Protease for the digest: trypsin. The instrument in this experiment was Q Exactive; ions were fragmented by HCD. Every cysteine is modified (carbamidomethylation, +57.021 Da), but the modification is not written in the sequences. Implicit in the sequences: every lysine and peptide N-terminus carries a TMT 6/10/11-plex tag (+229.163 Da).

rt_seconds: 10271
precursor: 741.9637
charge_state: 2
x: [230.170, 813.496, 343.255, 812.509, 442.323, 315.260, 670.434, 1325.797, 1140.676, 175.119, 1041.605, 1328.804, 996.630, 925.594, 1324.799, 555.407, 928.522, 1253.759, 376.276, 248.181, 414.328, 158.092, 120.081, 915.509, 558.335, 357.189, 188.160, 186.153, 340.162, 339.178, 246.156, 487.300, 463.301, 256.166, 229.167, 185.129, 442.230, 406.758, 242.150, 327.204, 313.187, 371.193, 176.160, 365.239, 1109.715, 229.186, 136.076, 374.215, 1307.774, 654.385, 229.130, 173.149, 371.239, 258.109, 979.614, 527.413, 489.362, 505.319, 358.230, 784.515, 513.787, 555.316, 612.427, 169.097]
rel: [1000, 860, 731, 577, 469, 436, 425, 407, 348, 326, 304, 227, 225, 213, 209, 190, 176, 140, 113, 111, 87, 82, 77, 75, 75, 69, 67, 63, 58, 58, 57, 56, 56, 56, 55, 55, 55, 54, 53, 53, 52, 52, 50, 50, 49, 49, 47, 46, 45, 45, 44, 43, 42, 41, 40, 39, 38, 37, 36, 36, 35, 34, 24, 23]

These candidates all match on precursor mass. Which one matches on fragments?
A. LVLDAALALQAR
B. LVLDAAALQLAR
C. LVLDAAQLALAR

LVLDAALALQAR, choice A. Ion types: b and y; matched: 17 for A, 13 for B and 11 for C.

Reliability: 99%
Explained peaks: 230.170 [tag ion], 813.496 [y8], 343.255 [b1], 812.509 [b6], 442.323 [b2], 315.260 [a1], 670.434 [b4], 1140.676 [y11], 175.119 [y1], 1041.605 [y10], 996.630 [b8], 925.594 [b7], 555.407 [b3], 928.522 [y9], 414.328 [a2], 158.092 [y1-NH3], 558.335 [y5], 357.189 [y3-NH3], 246.156 [y2], 487.300 [y4], 256.166 [internal AAL], 185.129 [internal AL], 242.150 [internal LQ], 327.204 [internal AALA], 313.187 [internal ALQ], 371.193 [internal LDAA], 1109.715 [b9], 374.215 [y3], 229.130 [y2-NH3], 258.109 [internal DAA], 527.413 [a3], 784.515 [a6]